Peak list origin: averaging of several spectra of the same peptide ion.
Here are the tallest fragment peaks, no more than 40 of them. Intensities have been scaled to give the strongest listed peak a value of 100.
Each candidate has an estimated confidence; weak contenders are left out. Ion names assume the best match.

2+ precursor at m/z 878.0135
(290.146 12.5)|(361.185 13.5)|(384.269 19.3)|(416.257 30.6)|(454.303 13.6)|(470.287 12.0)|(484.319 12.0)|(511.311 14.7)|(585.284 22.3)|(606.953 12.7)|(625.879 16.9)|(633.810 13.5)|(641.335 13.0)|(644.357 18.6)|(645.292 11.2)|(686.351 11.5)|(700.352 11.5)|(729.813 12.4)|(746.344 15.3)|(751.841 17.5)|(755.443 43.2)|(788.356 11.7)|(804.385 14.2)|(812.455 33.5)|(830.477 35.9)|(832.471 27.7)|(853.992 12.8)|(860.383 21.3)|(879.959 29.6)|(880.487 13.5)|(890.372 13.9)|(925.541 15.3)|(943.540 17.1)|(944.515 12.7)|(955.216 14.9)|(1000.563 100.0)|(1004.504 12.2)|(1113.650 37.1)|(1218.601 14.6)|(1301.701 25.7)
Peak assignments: 416.257 -> y4, 830.477 -> y8, 943.540 -> y9, 1000.563 -> y10, 1113.650 -> y11, 1301.701 -> y13, 454.303 -> b5, 511.311 -> b6, 755.443 -> b8, 812.455 -> b9, 925.541 -> b10
Peptide matches:
1. IGIVAGMIGLTEAIAIGR - 0.90
Mods: none
Elemental formula: C78H139N21O22S
Backbone bonds with an ion: 7 of 17
Residues the ladder does not order: I1-A5, T11-I14, A15-R18

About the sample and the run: The sample is from Zea mays. MS2 fragmentation method: CID.